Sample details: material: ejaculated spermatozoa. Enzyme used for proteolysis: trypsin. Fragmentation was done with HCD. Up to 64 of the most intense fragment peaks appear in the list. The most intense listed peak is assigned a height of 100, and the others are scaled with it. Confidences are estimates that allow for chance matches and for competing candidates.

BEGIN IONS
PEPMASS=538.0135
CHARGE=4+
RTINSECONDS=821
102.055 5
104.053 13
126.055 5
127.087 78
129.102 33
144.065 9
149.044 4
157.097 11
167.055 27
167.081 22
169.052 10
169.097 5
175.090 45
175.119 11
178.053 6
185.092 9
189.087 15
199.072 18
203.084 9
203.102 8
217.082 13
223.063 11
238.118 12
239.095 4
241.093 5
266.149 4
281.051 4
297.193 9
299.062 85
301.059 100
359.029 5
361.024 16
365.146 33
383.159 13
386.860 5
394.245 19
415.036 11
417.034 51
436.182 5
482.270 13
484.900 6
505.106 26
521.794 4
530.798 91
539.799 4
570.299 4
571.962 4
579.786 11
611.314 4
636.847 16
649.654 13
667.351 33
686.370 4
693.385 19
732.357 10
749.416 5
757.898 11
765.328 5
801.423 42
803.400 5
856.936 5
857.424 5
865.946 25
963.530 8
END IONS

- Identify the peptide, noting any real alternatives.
  AMDTESELGRQKAENNSLR (99%)

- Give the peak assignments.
  175.119: y_1 +R
732.357: y_6
803.400: y_7 +A
636.847: y_11++
693.385: y_12++ +L
757.898: y_13++ +E
801.423: y_14++ +S
865.946: y_15++ +E
611.314: y_16+++ +T
649.654: y_17+++ +D
203.084: b_2 +AM
856.936: y_15-H2O++
857.424: y_15-NH3++
175.090: a_2
102.055: imm. E
104.053: imm. M

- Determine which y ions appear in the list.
  y1, y6, y7, y11, y12, y13, y14, y15, y16 and y17.

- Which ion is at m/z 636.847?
  m/z 636.847 corresponds to y_11++, i.e. the last 11 residues (GRQKAENNSLR), charge 2+.

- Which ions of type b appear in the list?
  b2.